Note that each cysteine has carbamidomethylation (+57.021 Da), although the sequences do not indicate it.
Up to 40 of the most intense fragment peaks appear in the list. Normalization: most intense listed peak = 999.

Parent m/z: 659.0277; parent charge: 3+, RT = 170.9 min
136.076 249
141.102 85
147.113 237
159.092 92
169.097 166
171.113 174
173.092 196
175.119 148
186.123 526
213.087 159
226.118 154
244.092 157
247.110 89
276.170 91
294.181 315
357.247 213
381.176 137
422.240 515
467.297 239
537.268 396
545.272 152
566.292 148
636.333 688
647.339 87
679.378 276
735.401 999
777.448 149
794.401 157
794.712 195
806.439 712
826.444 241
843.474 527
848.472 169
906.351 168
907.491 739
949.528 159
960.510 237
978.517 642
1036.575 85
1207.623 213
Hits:
1. IGKPAPDFK[+43.0058]ATAVVDGAFK [almost certain, 99%]
Mods: carbamylation on K9; Calculated mass: 1974.0575 Da; Bond coverage: 13 of 18; Organism: Homo sapiens; Observed mass: 1974.061 Da; Order not shown by the fragments: I1-G2, K3-A5, P6-D7, G16-A17
Labelled peaks:
ion	m/z
b3-H2O++	141.10
y1	147.11
internal PA	169.10
b2	171.11
internal AT	173.09
internal GK	186.12
internal PD	213.09
internal DGA	244.09
y2-H2O	276.17
y2	294.18
internal PAPD	381.18
y4	422.24
b5	467.30
y5	537.27
y6	636.33
b7	679.38
y7	735.40
y8	806.44
b8	826.44
y9	907.49
y10-H2O	960.51
y10	978.52

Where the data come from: The sample under study is from Homo sapiens. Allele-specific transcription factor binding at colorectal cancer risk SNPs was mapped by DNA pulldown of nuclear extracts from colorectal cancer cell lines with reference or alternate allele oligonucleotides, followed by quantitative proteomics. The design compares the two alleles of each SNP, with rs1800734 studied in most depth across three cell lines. The sample: strain: LoVo. Proteins were cut into peptides with trypsin. Spectra were acquired by HCD fragmentation.